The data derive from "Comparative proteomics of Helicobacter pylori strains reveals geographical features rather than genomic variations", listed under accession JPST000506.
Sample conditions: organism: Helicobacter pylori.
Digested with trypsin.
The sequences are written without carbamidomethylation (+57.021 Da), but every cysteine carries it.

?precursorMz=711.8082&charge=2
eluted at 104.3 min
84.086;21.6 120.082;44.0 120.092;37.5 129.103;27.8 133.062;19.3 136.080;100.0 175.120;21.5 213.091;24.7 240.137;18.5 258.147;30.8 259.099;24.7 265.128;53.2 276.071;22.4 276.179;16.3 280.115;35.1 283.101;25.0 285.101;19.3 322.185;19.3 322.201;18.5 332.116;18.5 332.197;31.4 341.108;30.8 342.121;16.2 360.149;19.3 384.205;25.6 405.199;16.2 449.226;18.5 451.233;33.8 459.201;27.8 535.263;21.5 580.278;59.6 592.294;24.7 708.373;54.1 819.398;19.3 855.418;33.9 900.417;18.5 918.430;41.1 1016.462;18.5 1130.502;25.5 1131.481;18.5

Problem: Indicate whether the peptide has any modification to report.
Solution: None.

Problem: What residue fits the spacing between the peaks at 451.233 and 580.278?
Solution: Taking the difference yields 129.045, in agreement with glutamate (E), residue mass 129.043.

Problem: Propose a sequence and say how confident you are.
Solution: YEDCFKEEFR
Estimated probability: 0.99

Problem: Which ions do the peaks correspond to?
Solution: y4 (580.278); y5 (708.373); immonium F (120.082); y3 (451.233); y8 (1130.502); y1 (175.120)

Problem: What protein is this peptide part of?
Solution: 2-nitropropane dioxygenase (C2842_03950, A0A0B2E3F3, Helicobacter pylori), residues 187 to 196; the same sequence is also encoded elsewhere (other genes: 12).

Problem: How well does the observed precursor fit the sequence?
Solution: By calculation the m/z is 711.8034, which means an error of +6.8 ppm.